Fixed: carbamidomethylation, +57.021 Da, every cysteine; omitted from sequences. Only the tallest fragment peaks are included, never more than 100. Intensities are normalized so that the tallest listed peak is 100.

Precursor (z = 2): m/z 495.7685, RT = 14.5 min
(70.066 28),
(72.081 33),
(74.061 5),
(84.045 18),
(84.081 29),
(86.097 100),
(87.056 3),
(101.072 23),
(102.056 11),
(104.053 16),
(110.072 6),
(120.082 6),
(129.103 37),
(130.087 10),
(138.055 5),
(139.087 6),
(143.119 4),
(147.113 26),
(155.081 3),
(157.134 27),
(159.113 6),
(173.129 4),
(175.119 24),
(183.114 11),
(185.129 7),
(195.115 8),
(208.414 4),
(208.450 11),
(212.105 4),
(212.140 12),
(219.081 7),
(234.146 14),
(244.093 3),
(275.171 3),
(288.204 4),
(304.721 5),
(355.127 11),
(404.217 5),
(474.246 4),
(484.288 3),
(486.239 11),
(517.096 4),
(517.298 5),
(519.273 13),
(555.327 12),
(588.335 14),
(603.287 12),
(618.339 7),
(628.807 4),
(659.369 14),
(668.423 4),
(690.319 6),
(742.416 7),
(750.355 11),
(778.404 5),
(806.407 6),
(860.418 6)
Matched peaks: 84.045 [immonium E-H2O], 84.081 [immonium K-NH3], 86.097 [immonium L/I], 101.072 [immonium Q], 102.056 [immonium E], 104.053 [immonium M], 129.103 [y1-H2O], 130.087 [y1-NH3], 147.113 [y1], 157.134 [a2], 185.129 [b2], 404.217 [y3], 474.246 [b5], 517.298 [y4], 588.335 [y5], 659.369 [y6], 742.416 [y7-CH4SO], 806.407 [y7], 860.418 [y8-NH3]
ID: LAM(ox)AALQEK
Probability: 99%
Mods: oxidation on M3
Elemental formula: C42H75N11O14S
Bond coverage: 6 of 8
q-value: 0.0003
Protein match: TRIO and F-actin-binding protein (TRIOBP, Q9H2D6)
Residues: 2348-2356
Observed mass: 989.522 Da
Likely co-fragmented peptide: VRVEALQSGGGQER, 3+, precursor 495.93. Ions: 175.119 [y1], 484.288 [b4], 555.327 [b5], 603.287 [y6], 690.319 [y7]

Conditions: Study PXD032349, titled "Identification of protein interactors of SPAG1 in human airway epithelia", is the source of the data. Derived from Homo sapiens. The study seeks the protein interaction partners of the dynein axonemal assembly factor SPAG1 in human airway epithelia, to understand its role in assembling ciliary dynein arms and in primary ciliary dyskinesia. SPAG1 was immunoprecipitated and the co-purified proteins were identified by LC-MS/MS in three separate acquisition batches. The peptides come from proteins digested with trypsin. The mass spectrometer used was Q Exactive HF, with HCD as the fragmentation method.